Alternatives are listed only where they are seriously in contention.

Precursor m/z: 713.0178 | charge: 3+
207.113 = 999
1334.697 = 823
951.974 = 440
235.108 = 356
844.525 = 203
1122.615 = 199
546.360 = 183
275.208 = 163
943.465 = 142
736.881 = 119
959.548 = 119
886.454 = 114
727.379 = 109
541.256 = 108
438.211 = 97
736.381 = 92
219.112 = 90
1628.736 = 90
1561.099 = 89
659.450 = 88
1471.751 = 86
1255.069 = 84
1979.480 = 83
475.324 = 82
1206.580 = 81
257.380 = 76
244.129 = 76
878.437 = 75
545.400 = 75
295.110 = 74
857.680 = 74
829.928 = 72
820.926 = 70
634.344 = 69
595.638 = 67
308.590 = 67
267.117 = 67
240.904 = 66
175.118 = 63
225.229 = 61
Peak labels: y2 +KK at 275.21, y4 +SL at 475.32, y5 +A at 546.36, y6 +I at 659.45, y8 +NA at 844.53, y9 +N(deam) at 959.55, y10 +Y at 1122.62, y12 +PD at 1334.70, y13 +H at 1471.75, y13++ at 736.38, y16++ +NSV at 886.45, y17++ +M at 951.97, b2 +AY at 235.11, y13-H2O++ at 727.38, y15-NH3++ at 820.93, y17-NH3++ at 943.47, a2 at 207.11, internal YM-CO at 267.12, internal YM at 295.11, internal NSVH at 438.21, y13++ 13C at 736.88
Best candidate: AYMNSVHPDYN(deam)NAIASLKK
Chance of being right: 98%
PTMs: deamidation on N11; Matched intensity: 76%; Cleavages seen: 11 of 18; Protein match: TPR repeat-containing protein (Fjoh_0488, A5FMN9); Protein's organism: Flavobacterium johnsoniae; Stretches of unproven order: A1-Y2, N4-V6, P8-D9, N12-A13, S16-L17

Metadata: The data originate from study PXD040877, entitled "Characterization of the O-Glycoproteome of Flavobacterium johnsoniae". Taxon: Flavobacterium johnsoniae UW101. Recorded for this sample: strain: UW101; extract: SDS-PAGE gel bands, trypsin digest. Digestion was done with trypsin. The measurements were made on Orbitrap Fusion Lumos.